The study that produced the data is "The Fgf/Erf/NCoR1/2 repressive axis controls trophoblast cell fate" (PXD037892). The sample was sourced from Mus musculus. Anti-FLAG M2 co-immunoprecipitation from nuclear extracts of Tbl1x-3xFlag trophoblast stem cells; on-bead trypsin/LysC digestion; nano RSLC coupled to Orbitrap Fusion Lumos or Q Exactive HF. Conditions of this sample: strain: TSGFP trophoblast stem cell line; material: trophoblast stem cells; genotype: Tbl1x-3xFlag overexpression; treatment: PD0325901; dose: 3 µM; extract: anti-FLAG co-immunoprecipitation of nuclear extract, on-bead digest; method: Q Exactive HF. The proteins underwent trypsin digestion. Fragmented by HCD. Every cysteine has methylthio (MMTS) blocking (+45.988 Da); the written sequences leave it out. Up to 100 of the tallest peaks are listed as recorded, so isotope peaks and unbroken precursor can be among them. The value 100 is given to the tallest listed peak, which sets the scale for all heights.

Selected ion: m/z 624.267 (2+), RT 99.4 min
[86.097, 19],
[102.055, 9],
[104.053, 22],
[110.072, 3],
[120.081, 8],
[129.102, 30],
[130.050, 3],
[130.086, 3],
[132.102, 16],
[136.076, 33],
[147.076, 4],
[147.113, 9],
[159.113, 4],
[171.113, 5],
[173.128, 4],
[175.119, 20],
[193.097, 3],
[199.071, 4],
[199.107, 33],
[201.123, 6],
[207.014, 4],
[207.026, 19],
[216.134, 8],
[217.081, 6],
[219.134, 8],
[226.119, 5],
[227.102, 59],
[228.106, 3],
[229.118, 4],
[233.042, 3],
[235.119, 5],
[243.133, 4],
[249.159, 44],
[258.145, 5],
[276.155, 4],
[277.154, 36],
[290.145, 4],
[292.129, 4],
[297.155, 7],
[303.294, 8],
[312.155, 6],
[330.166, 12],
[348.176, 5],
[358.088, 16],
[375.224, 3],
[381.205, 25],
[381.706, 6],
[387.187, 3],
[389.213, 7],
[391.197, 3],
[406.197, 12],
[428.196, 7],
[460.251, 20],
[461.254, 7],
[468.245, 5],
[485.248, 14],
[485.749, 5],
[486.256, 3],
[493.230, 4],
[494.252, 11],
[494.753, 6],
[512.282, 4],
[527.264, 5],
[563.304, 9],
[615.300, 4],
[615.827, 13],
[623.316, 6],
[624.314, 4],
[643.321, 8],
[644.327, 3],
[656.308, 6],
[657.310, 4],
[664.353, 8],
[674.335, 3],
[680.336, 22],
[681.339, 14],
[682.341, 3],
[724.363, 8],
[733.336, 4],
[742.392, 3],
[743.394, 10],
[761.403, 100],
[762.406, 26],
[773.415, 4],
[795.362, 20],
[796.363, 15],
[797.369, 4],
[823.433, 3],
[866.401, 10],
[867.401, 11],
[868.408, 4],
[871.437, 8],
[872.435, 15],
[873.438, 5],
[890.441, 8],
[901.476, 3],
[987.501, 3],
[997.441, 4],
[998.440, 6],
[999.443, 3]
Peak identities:
mz,ion
147.113,y1 +K
276.155,y2 +E
375.224,y3 +V
563.304,y5 +ST
664.353,y6 +T
761.403,y7 +P
381.205,y7 2+
890.441,y8 +E
987.501,y9 +P
494.252,y9 2+
358.088,b3 +[-17.0265]-QCP
129.102,y1-H2O
130.086,y1-NH3
258.145,y2-H2O
743.394,y7-H2O
872.435,y8-H2O
485.248,y9-H2O 2+
233.042,a2
312.155,int. TVE-H2O
330.166,int. TVE
387.187,int. PTST
486.256,int. PTSTV
615.300,int. PTSTVE
102.055,imm E
381.706,y7 2+ 13C
485.749,y9-H2O 2+ 13C
494.753,y9 2+ 13C
762.406,y7 13C
873.438,y8-H2O 13C
Peptide call: [-17.0265]-QCPEPTSTVEK
Confidence: 0.99
Elemental formula: C51H82N12O20S2; Theoretical neutral mass: 1246.5210 Da; Species: Mus musculus; Order not shown by the fragments: Q1-C2, S7-T8
Likely also present: SKPGAAMVEMADGYAVDR (3+, m/z 623.29): y1 175.119, b2 216.134, y2 290.145, y3 389.213, y4 460.251, b6 512.282, y5 623.316, b7 643.321, y6 680.336, b8 742.392, y7 795.362, y8 866.401, b9 871.437, y9 997.441